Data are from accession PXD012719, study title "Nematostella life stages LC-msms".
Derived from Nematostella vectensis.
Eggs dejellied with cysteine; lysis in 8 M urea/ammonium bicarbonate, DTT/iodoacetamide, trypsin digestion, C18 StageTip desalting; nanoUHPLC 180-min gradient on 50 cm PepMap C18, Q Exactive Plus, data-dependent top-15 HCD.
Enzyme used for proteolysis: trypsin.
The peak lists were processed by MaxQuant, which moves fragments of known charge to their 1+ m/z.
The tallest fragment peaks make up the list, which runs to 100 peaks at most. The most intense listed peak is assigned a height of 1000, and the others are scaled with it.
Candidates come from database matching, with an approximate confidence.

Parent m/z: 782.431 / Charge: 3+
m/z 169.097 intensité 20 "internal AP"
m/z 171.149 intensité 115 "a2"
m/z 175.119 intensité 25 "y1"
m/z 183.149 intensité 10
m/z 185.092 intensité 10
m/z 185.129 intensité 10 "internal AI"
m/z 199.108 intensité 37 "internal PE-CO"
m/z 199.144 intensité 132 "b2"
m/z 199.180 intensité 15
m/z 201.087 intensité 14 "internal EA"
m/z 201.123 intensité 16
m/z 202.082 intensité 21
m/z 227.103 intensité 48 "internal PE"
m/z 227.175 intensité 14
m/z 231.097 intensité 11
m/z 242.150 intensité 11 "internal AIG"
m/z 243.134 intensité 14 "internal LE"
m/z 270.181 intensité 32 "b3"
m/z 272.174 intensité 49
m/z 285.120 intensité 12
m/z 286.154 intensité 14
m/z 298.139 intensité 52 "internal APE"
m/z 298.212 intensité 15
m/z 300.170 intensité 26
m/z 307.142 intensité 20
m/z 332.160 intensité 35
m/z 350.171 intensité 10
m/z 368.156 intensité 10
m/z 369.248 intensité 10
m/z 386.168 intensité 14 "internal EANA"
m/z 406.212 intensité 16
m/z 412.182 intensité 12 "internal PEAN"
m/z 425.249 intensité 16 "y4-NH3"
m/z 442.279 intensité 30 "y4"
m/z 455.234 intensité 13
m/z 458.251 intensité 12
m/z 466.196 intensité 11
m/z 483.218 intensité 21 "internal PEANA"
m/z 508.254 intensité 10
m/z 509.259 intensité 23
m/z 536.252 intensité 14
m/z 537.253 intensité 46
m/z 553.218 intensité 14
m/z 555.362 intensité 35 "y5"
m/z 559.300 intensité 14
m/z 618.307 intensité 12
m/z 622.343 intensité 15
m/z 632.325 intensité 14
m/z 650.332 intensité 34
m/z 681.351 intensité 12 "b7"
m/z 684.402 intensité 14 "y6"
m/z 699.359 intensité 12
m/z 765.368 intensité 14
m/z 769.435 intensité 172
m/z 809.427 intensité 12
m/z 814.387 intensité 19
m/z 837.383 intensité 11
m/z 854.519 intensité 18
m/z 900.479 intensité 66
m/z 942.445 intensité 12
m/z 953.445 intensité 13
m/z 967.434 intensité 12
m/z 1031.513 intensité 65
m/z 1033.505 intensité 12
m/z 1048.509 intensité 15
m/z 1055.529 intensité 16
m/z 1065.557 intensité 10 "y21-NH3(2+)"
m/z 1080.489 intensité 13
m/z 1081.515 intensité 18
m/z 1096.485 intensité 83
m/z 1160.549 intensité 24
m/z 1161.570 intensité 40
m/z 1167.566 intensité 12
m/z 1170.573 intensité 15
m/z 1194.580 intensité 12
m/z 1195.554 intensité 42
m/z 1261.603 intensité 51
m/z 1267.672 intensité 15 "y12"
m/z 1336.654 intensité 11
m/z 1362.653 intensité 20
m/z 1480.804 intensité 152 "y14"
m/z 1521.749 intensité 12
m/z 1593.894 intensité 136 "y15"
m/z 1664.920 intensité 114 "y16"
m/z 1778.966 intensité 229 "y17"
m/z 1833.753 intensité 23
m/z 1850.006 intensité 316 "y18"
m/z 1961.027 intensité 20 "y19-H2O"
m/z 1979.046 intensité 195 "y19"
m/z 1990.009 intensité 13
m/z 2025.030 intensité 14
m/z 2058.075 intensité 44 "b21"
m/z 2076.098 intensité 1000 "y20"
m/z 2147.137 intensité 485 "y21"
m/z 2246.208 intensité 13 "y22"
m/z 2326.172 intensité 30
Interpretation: VVAPEANAIGRPC(cam)GVGLEIPGLR
Match probability: 99%
Mods: carbamidomethylation on C13; Backbone bonds with an ion: 15 of 22; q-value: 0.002; Organism: Nematostella vectensis; Neutral mass: 2344.271 Da; Order not fixed by the main ion series: G10-R11, P12-L17, P20-G21